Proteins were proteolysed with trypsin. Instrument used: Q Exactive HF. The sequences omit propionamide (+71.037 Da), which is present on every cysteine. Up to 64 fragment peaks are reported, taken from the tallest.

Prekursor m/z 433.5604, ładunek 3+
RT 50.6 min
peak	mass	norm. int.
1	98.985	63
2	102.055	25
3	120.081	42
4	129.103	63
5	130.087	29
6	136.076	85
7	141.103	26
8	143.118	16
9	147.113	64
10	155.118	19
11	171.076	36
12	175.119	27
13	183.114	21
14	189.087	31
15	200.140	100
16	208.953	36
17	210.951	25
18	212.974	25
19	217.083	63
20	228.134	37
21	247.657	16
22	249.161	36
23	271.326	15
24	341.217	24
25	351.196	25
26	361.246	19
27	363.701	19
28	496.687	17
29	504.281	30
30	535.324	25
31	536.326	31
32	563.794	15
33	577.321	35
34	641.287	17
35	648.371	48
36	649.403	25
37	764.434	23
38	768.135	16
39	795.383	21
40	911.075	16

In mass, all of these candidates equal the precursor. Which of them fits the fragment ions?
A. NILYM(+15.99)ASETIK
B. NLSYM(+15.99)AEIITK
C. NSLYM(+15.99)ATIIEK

A
Matches (b and y ions) = 7 for A, 3 for B and 1 for C.

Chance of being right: 99%
Labelled peaks:
* 102.055 = E immonium
* 129.103 = y1-H2O
* 130.087 = y1-NH3
* 136.076 = Y immonium
* 147.113 = y1
* 200.140 = a2
* 228.134 = b2
* 341.217 = b3
* 361.246 = y3
* 504.281 = b4
* 577.321 = y5
* 795.383 = y7